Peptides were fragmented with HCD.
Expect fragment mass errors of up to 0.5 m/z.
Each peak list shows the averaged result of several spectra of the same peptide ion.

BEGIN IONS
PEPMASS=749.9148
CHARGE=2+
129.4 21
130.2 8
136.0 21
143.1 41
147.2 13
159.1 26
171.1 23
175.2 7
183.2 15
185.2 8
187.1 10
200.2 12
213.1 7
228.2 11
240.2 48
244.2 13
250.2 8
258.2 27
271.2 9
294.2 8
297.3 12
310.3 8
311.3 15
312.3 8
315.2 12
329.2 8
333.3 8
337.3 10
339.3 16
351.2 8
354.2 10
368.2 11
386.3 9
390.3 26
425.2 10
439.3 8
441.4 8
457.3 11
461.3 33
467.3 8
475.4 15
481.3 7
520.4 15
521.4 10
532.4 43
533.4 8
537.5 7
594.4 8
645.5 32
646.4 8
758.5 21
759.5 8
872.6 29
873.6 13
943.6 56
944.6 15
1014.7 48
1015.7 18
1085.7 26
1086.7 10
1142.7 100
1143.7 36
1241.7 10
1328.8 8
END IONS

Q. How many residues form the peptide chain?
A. 17 residues long.

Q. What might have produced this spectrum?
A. GISVGAAANLLAAGGEK
Estimated probability: 0.99

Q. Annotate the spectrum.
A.
a_2: 143.1
y_1: 147.2
b_2: 171.1
b_3-H2O: 240.2
b_3: 258.2
y_3-H2O: 315.2
a_4: 329.2
y_3: 333.3
b_4-H2O: 339.3
a_5: 386.3
y_4: 390.3
a_6: 457.3
y_5: 461.3
b_6-H2O: 467.3
y_6: 532.4
y_6 isotope: 533.4
y_7: 645.5
y_7 isotope: 646.4
y_8: 758.5
y_8 isotope: 759.5
y_9: 872.6
y_9 isotope: 873.6
y_10: 943.6
y_10 isotope: 944.6
y_11: 1014.7
y_11 isotope: 1015.7
y_12: 1085.7
y_12 isotope: 1086.7
y_13: 1142.7
y_13 isotope: 1143.7
y_14: 1241.7
y_15: 1328.8